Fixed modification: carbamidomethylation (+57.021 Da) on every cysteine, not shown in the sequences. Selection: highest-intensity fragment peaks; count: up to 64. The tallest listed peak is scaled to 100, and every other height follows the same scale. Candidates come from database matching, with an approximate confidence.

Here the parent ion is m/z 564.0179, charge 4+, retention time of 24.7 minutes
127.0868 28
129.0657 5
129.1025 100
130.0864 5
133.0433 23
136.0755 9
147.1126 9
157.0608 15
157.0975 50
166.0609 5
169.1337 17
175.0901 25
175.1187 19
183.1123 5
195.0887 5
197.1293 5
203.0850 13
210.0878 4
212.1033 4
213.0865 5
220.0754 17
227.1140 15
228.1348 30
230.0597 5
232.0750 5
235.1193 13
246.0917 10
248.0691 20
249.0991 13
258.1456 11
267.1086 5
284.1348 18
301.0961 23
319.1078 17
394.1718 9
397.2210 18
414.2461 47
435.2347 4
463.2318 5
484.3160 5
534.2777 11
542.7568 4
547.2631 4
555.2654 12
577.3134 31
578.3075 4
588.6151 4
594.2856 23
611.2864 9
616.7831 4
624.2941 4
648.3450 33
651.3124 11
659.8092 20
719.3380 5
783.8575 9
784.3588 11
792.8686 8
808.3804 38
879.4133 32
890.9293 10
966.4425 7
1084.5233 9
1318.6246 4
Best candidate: GVAMNPVEHPHGGGNHQHIGHA [high]
Mods: none
Elemental formula: C95H141N35O28S
Calculated monoisotopic mass: 2252.0406 Da
Mass error: +0.8 ppm
Cleavages seen: 11 of 21
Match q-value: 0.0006
Measured neutral mass: 2252.042 Da
Peptide ends: one end was not made by the enzyme
Fragment assignments:
127.0868 28 n/a
129.0657 5 n/a
129.1025 100 a2
130.0864 5 n/a
133.0433 23 n/a
136.0755 9 n/a
147.1126 9 n/a
157.0608 15 n/a
157.0975 50 b2
166.0609 5 n/a
169.1337 17 n/a
175.0901 25 n/a
175.1187 19 n/a
183.1123 5 n/a
195.0887 5 n/a
197.1293 5 n/a
203.0850 13 n/a
210.0878 4 n/a
212.1033 4 n/a
213.0865 5 n/a
220.0754 17 n/a
227.1140 15 y2
228.1348 30 b3
230.0597 5 n/a
232.0750 5 n/a
235.1193 13 n/a
246.0917 10 n/a
248.0691 20 n/a
249.0991 13 n/a
258.1456 11 n/a
267.1086 5 n/a
284.1348 18 y3
301.0961 23 n/a
319.1078 17 n/a
394.1718 9 n/a
397.2210 18 y4
414.2461 47 n/a
435.2347 4 n/a
463.2318 5 int PVEH
484.3160 5 n/a
534.2777 11 y5
542.7568 4 y11(2+)
547.2631 4 n/a
555.2654 12 n/a
577.3134 31 n/a
578.3075 4 n/a
588.6151 4 n/a
594.2856 23 y17(3+)
611.2864 9 y12(2+)
616.7831 4 n/a
624.2941 4 n/a
648.3450 33 n/a
651.3124 11 n/a
659.8092 20 y13(2+)
719.3380 5 n/a
783.8575 9 y15-18(2+)
784.3588 11 y15-17(2+)
792.8686 8 y15(2+)
808.3804 38 n/a
879.4133 32 n/a
890.9293 10 y17(2+)
966.4425 7 n/a
1084.5233 9 y11
1318.6246 4 y13

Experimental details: Taxonomy: Arabidopsis thaliana. Sample conditions: material: seedlings; genotype: expressing LTi6b-GFP; treatment: control bait LTi6b-GFP; time: 10 days old; extract: GFP-Trap immunoprecipitation, on-bead trypsin digest. The peptides come from proteins digested with trypsin. These are HCD spectra acquired on Q Exactive.